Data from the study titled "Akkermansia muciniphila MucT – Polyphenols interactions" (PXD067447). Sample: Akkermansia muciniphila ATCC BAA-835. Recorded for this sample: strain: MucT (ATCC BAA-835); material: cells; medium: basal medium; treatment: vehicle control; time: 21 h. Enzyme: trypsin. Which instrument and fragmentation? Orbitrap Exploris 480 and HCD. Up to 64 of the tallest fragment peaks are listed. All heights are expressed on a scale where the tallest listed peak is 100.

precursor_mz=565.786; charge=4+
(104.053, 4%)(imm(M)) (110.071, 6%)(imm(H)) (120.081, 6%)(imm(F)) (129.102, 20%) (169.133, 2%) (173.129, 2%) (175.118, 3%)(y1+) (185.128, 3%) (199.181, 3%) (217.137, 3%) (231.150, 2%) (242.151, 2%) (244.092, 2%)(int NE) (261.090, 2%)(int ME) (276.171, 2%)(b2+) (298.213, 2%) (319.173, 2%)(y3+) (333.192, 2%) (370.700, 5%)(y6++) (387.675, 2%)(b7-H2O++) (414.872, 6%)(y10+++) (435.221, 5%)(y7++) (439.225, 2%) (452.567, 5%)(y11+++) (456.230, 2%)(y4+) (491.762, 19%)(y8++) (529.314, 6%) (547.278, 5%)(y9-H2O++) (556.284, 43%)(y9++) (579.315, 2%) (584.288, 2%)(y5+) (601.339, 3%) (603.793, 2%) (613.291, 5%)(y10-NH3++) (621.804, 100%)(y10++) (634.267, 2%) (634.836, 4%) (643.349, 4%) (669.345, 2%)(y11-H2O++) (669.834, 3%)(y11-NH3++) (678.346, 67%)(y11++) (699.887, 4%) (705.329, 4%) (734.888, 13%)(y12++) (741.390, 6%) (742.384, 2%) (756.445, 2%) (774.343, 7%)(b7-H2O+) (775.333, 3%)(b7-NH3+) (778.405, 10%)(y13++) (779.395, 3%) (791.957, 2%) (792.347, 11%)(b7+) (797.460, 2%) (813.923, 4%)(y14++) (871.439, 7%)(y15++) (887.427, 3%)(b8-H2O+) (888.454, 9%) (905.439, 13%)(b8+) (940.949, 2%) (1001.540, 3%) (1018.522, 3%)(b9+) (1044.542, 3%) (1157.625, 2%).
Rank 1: FKNEDASLLMELERQHSGR
How sure: 98%
Molecular formula: C95H154N30O32S
Calculated mass: 2259.1066 Da
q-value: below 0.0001
Source protein: Ribonuclease G (Amuc_0541, B2UP09)
Residues: 466-484
Organism: Akkermansia muciniphila
Measured neutral mass: 2259.115 Da